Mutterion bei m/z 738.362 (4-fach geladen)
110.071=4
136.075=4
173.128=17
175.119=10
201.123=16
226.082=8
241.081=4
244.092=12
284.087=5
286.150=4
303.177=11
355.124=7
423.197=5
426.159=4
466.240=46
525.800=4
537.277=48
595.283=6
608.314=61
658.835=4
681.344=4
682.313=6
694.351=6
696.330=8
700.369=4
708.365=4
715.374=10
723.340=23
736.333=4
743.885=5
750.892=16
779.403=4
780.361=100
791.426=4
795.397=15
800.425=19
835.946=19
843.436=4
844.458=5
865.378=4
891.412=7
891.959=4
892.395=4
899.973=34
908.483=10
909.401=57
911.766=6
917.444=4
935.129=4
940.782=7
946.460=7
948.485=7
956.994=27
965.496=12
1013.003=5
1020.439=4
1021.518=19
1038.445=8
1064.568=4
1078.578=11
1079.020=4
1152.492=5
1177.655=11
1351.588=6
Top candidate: LSGTEAHVLGLVN(deam)HAVAQNEEGDAAYQR
Assignment confidence: near certain
Also possible: none close
Mods: deamidation on N13; Formula: C125H196N38O45; Matched intensity: 85%; Cleavages seen: 22 of 27; Source protein: Enoyl-CoA hydratase domain-containing protein 2, mitochondrial (ECHDC2, Q86YB7)
Fragment assignments: 175.119 (y1), 303.177 (y2), 466.240 (y3), 537.277 (y4), 608.314 (y5), 723.340 (y6), 780.361 (y7), 909.401 (y8), 1038.445 (y9), 1152.492 (y10), 1351.588 (y12), 917.444 (y26+++), 946.460 (y27+++), 201.123 (b2), 696.330 (b7), 795.397 (b8), 908.483 (b9), 965.496 (b10), 1078.578 (b11), 1177.655 (b12), 715.374 (b14++), 750.892 (b15++), 800.425 (b16++), 835.946 (b17++), 899.973 (b18++), 956.994 (b19++), 1021.518 (b20++), 681.344 (b20+++), 286.150 (y2-NH3), 1020.439 (y9-H2O), 791.426 (b16-H2O++), 948.485 (b19-NH3++), 1013.003 (b20-NH3++), 173.128 (a2), 226.082 (internal NE-H2O), 244.092 (internal NE), 423.197 (internal VN(deam)HA), 110.071 (H immonium), 136.075 (Y immonium)

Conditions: Sample organism: Homo sapiens. Protein cleavage by trypsin. Fragmented using HCD.